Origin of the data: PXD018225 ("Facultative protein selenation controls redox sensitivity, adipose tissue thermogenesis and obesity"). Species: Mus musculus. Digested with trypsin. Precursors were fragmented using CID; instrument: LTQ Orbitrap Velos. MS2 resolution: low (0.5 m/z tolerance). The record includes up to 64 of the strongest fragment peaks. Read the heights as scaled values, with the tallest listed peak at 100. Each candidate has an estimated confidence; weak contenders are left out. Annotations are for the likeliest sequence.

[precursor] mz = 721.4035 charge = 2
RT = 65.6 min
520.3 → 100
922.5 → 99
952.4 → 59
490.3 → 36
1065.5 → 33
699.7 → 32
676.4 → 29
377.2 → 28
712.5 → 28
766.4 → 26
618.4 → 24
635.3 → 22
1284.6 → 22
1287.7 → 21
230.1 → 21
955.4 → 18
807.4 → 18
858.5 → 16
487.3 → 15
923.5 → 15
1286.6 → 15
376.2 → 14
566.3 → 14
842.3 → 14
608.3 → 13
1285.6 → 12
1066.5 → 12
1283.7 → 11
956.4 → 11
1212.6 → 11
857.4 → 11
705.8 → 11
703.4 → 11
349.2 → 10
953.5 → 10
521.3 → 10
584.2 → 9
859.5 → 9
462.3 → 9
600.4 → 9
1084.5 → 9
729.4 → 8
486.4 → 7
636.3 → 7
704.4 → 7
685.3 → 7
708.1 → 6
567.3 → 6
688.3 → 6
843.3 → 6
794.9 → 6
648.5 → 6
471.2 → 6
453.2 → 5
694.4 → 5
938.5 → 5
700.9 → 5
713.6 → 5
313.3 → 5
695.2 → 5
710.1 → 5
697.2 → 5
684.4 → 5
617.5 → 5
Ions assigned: y1 +K[+229.1629] 376.2, y3 +GS 520.3, y4 +D 635.3, y5 +M 766.4, y6 +W 952.4, y7 +I 1065.5, b1 +[+229.1629]-F 377.2, b2 +I 490.3, b3 +W 676.4, b4 +M 807.4, b5 +D 922.5, b7 +GS 1066.5, y4-H2O 617.5, y4-NH3 618.4, a1 349.2, a2 462.3, a3 648.5, precursor-H2O(2+) 712.5, y3 iso1 521.3, y4 iso1 636.3, b5 iso1 923.5, y6 iso1 953.5
Suggested sequence: [+229.1629]-FIWMDGSK[+229.1629], probability 99%
Formula: C62[13C]8H106N12[15N]2O16S
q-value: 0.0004
Protein match: Macrophage mannose receptor 1 (Mrc1, Q61830)
Protein positions: 872-879
Taxon: Mus musculus
Neutral mass: 1440.792 Da